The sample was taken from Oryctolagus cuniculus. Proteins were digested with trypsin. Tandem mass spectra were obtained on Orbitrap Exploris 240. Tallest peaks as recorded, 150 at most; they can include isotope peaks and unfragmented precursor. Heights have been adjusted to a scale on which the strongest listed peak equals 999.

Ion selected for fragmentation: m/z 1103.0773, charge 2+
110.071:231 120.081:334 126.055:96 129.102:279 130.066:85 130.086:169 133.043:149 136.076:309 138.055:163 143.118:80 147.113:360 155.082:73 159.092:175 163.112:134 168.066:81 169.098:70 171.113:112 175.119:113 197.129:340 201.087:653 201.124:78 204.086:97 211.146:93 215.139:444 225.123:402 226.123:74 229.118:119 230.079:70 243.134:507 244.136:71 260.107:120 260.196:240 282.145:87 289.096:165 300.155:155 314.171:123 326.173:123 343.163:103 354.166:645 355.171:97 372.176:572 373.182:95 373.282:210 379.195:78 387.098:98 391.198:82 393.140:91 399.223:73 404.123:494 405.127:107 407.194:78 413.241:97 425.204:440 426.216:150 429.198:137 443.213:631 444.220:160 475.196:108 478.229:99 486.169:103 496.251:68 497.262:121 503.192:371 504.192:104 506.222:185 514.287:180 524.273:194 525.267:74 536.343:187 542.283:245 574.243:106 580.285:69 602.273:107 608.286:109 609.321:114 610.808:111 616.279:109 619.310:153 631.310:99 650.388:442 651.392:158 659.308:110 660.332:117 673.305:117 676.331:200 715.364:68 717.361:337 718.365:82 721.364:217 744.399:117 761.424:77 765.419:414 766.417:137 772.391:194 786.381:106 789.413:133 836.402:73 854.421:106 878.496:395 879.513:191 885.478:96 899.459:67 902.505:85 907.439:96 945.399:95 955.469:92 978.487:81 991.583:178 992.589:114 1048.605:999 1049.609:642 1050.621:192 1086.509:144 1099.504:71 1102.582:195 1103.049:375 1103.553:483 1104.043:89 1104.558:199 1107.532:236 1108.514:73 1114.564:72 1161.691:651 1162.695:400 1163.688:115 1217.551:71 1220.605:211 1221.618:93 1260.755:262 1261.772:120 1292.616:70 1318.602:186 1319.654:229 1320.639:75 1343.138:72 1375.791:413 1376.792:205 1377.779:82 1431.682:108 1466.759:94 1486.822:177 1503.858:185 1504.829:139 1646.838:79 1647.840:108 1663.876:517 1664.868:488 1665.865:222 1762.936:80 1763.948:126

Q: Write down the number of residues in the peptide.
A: 19 amino acid residues.

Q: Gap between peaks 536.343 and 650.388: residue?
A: Here the gap is 114.045, a match for asparagine (N) with its residue mass of 114.043.

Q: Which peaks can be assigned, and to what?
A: 147.113 y1 +K | 260.196 y2 +I | 373.282 y3 +L | 536.343 y4 +Y | 650.388 y5 +N | 765.419 y6 +D | 878.496 y7 +L | 991.583 y8 +L | 1048.605 y9 +G | 1161.691 y10 +L | 1260.755 y11 +V | 1375.791 y12 +D | 1503.858 y13 +Q | 1663.876 y14 +C(+57.02) | 1762.936 y15 +V | 243.134 b2 +EL | 372.176 b3 +E | 443.213 b4 +A | 542.283 b5 +V | 945.399 b8 +C(+57.02)QD | 129.102 y1-18 | 130.086 y1-17 | 1486.822 y13-17 | 1646.838 y14-17 | 225.123 b2-18 | 354.166 b3-18 | 425.204 b4-18 | 524.273 b5-18 | 215.139 a2 | 514.287 a5 | 143.118 int AV-28 | 171.113 int AV | 201.087 int EA | 201.124 int LD-28 | 229.118 int LD | 230.079 int DN | 260.107 int VC(+57.02) | 282.145 int EAV-18 | 289.096 int C(+57.02)Q | 300.155 int EAV | 314.171 int LEA | 343.163 int QDV | 391.198 int NYL | 393.140 int DNY | 399.223 int GLLD | 404.123 int C(+57.02)QD | 413.241 int LEAV | 503.192 int VC(+57.02)QD | 506.222 int LDNY | 133.043 immonium C(cam) | 136.076 immonium Y | 244.136 b2 iso1 | 355.171 b3-18 iso1 | 373.182 b3 iso1 | 405.127 int C(+57.02)QD iso1 | 444.220 b4 iso1 | 504.192 int VC(+57.02)QD iso1 | 651.392 y5 iso1 | 766.417 y6 iso1 | 992.589 y8 iso1 | 1049.609 y9 iso1 | 1050.621 y9 iso2 | 1162.695 y10 iso1 | 1376.792 y12 iso1 | 1647.840 y14-17 iso1 | 1664.868 y14 iso1 | 1665.865 y14 iso2 | 1763.948 y15 iso1

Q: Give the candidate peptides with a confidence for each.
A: ELEAVC(+57.02)QDVLGLLDNYLIK (prob. 99%)

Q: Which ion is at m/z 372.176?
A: m/z 372.176 is assigned as b3, that is, the first 3 residues (ELE), charge 1+.

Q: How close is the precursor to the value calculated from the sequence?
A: The calculated m/z equals 1103.0772; accordingly, the error equals +0.1 ppm.

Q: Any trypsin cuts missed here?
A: Missed sites: 0.

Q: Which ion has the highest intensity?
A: m/z 1048.605 represents y9, namely the last 9 residues (GLLDNYLIK), charge 1+.